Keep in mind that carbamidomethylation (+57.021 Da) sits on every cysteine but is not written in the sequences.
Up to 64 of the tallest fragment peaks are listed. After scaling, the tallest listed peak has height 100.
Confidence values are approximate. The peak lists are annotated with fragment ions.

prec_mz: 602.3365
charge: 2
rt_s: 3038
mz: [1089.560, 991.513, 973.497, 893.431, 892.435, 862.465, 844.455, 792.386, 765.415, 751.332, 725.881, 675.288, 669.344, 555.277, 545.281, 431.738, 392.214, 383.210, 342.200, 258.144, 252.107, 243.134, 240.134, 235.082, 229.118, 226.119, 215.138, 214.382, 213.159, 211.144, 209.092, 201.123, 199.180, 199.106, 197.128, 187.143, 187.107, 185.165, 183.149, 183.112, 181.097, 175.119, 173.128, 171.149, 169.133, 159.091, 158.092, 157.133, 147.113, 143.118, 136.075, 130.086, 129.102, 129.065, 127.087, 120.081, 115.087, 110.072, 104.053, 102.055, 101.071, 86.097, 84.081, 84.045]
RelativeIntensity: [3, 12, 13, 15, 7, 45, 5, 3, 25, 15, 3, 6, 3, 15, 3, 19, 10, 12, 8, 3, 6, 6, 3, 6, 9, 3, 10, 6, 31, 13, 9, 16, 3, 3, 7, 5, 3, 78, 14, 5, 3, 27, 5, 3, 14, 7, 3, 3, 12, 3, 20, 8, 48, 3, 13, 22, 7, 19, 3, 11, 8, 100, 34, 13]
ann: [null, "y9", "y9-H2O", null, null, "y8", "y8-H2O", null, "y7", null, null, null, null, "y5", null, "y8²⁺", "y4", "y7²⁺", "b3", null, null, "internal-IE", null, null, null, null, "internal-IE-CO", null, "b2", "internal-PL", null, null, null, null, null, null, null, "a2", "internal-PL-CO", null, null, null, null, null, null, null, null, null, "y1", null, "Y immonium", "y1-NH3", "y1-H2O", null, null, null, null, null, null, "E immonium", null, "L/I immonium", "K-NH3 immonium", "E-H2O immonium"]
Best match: VIEPPLYTGSK, secure
Chemical formula: C56H90N12O17
Cleavages seen: 6 of 10
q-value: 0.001
Source protein: Reelin (DPMN_131701, A0A9D4FR46)
Location: 345-355
Taxon: Dreissena polymorpha

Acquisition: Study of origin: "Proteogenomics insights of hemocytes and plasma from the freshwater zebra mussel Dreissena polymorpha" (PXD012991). Taxonomy: Dreissena polymorpha. Digestion: trypsin. The mass spectrometer used for acquisition was Q Exactive.